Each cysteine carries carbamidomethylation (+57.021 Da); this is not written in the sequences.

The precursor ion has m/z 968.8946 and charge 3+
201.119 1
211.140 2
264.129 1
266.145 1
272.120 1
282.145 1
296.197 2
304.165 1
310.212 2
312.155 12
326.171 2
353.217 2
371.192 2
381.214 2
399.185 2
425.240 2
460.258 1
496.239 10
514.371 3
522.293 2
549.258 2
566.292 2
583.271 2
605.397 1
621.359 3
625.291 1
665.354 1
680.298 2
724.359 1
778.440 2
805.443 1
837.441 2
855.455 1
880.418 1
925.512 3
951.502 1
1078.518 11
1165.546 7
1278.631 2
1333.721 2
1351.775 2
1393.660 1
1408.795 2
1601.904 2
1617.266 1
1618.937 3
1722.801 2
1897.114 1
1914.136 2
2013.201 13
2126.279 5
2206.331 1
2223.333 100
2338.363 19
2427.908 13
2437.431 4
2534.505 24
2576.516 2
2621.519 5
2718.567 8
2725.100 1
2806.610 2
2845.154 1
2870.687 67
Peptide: VSPSPVDPIVPVVPIGPPPAGFRDILLR
Confidence: 90%
Mods: none | Calculated mass: 2903.6637 Da | Mass error: -0.6 ppm | Explained intensity: 62% | Bonds covered: 13 of 27 | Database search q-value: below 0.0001 | Source protein: Pyruvate carboxylase, mitochondrial (Pc, P52873) | Protein positions: 520-547 | Taxon: Rattus norvegicus | Measured neutral mass: 2903.662 Da | Residues whose order the peaks leave open: V1-S2, P11-V13, P14-I15, P17-D24, I25-R28
Interpreted peaks:
2223.333  y21
2534.505  y24
2338.363  y22
2013.201  y19
312.155  int(PVD)
496.239  int(PSPVD)
2718.567  y26
2621.519  y25
2126.279  y20
2437.431  y23
621.359  int(PVDPIV)
514.371  y4
1618.937  y15
399.185  int(SPVD)
381.214  int(PSPV)
1351.775  y12
522.293  int(PVDPI)
310.212  int(PIV)
326.171  int(DPI)
1601.904  y15-NH3
1408.795  y13
1914.136  y18
371.192  b4
296.197  int(VPV)
425.240  int(VDPI)
282.145  int(PSP)
1897.114  y18-NH3
605.397  int(PIVPVV)

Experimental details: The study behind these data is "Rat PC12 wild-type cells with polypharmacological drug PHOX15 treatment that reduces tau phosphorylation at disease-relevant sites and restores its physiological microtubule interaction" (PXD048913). Taxonomy: Rattus norvegicus. For digestion, trypsin was used. These spectra were measured on Q Exactive.